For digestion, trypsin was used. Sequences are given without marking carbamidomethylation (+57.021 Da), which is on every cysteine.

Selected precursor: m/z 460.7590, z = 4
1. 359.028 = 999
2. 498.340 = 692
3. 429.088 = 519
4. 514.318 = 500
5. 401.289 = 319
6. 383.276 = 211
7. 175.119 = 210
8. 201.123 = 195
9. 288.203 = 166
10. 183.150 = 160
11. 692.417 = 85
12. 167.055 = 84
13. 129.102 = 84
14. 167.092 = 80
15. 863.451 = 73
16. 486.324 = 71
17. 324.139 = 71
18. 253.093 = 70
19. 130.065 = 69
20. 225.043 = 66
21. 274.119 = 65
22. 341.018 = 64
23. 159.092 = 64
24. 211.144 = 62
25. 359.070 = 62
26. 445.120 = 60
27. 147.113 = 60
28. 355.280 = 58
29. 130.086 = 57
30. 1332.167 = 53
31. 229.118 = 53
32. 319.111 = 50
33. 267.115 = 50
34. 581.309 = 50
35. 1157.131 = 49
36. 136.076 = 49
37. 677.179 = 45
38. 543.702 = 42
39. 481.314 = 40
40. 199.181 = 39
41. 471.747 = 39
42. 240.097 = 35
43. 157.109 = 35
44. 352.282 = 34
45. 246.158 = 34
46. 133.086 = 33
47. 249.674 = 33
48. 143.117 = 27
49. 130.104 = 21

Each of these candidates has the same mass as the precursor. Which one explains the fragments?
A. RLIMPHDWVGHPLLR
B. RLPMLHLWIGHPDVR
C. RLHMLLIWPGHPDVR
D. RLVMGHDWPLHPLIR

Answer: A (RLIMPHDWVGHPLLR).

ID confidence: very high
Fragment assignments: y1-H2O+ at 157.109; immonium W at 159.092; y1+ at 175.119; internal PL-CO at 183.150; internal PL at 211.144; y4++ at 249.674; internal HD at 253.093; y2+ at 288.203; a3+ at 355.280; b3+ at 383.276; y3+ at 401.289; y4-NH3+ at 481.314; a4+ at 486.324; y4+ at 498.340; b4+ at 514.318; y6+ at 692.417; b7+ at 863.451